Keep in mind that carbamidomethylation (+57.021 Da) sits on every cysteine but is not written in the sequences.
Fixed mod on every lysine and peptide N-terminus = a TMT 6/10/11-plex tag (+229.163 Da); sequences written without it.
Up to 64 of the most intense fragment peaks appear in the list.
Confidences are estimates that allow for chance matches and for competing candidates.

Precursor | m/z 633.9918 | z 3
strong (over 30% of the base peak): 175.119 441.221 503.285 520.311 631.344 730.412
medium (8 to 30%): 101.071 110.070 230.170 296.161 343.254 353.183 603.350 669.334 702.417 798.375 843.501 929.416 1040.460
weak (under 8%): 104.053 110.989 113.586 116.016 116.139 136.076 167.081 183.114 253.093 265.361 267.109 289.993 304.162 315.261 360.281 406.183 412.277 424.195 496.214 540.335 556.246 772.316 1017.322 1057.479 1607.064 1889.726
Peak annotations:
m/z 631.34: b3
m/z 441.22: y3
m/z 730.41: b4
m/z 503.29: b2
m/z 175.12: y1
m/z 110.07: imm H
m/z 101.07: imm Q
m/z 603.35: a3
m/z 702.42: a4
m/z 230.17: tag ion
m/z 798.38: y6
m/z 343.25: b1
m/z 929.42: y7
m/z 669.33: y5
m/z 843.50: b5
m/z 267.11: HE internal
m/z 104.05: imm M
m/z 424.20: y3-NH3
m/z 304.16: y2
m/z 1057.48: y8
m/z 253.09: DH internal
m/z 556.25: y4
m/z 315.26: a1
Match: LCQVIQMELDHER
Confidence in the match: 0.99
Other candidates: none found
Mods: only the fixed ones; Precursor mass error: -0.5 ppm; Share of listed intensity explained: 78%; Bonds covered: 12 of 12; Observed mass: 1898.954 Da; Residues whose order the peaks leave open: none

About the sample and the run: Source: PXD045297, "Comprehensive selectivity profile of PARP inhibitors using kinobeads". The sample derives from Homo sapiens. Recorded for this sample: material: lysate mix of HEK293, K-562, HepG2 cells and placenta; method: kinobeads pull-down, TMT labelled. The digesting enzyme was trypsin.